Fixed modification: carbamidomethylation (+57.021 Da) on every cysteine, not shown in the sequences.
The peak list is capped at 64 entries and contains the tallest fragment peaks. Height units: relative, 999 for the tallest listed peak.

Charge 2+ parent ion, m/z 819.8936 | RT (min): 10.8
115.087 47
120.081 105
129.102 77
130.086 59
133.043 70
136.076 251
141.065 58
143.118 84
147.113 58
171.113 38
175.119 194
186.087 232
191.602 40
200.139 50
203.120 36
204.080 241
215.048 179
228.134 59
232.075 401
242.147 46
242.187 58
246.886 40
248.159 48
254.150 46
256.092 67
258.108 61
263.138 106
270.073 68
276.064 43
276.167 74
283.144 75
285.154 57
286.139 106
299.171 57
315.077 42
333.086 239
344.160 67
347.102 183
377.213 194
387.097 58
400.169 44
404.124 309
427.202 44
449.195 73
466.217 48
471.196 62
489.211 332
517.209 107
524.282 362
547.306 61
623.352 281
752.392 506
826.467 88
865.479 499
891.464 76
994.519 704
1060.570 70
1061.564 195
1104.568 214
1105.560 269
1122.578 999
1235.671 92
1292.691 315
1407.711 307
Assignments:
175.119 → y1
276.167 → y2
377.213 → y3
524.282 → y4
623.352 → y5
752.392 → y6
865.479 → y7
994.519 → y8
1122.578 → y9
1235.671 → y10
1292.691 → y11
1407.711 → y12
232.075 → b2
347.102 → b3
404.124 → b4
517.209 → b5
1104.568 → y9-18
1105.560 → y9-17
387.097 → b4-17
204.080 → a2
489.211 → a5
143.118 → internal-GI-28
171.113 → internal-GI
258.108 → internal-QE
276.064 → internal-CN[Deamidated]
286.139 → internal-N[Deamidated]GI
299.171 → internal-GIQ
333.086 → internal-CN[Deamidated]G
120.081 → Imm-F
133.043 → Imm-C(cam)
Top hit: ACN[Deamidated]GIQEIEVFTTR - 99%
Modifications: deamidation on N3
Chemical formula: C69H111N19O25S
Monoisotopic mass: 1637.7719 Da
Precursor error: +0.4 ppm
Share of listed intensity explained: 74%
Bonds covered: 12 of 13
Species: Helicobacter pylori
Measured neutral mass: 1637.773 Da

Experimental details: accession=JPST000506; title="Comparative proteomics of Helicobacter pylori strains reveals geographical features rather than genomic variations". The sample: organism: Helicobacter pylori. The proteins underwent trypsin digestion.